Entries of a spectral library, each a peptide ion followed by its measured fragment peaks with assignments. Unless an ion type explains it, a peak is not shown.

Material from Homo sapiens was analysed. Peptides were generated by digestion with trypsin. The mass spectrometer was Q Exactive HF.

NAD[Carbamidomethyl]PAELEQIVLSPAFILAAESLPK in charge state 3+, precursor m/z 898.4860
<pre>
158.09;19 a2
169.10;32 PA internal
185.16;9 IV-CO internal
186.09;36 b2
201.12;9 LS internal
213.16;11 IV internal
226.15;9 y2-H2O
240.10;10 EQ-H2O internal
244.16;63 y2
256.13;15 SPA internal
258.11;10 EQ internal
298.14;19 PAE internal
316.16;31 PAF internal
341.14;8 AD[Carbamidomethyl]P internal
357.25;12 y3
358.13;43 b3
371.19;15 LEQ internal
403.19;10 SPAF internal
411.22;15 PAEL internal
429.25;19 PAFI internal
444.28;17 y4
526.22;9 b5
540.26;16 PAELE internal
542.33;15 PAFIL internal
573.32;16 y5
628.86;18 y12++
629.36;20 y12++ M+1
644.36;28 y6
655.26;31 b6
668.32;30 PAELEQ internal
715.39;48 y7
768.34;30 b7
828.48;56 y8
941.56;30 y9
1008.42;15 b9-NH3
1025.44;68 b9
1088.63;29 y10
1121.50;13 b10-NH3
1138.52;42 b10
1159.66;12 y11
1237.59;20 b11
1256.71;100 y12
1343.75;61 y13
1456.83;43 y14
1555.90;19 y15
</pre>
Assignment confidence: fairly high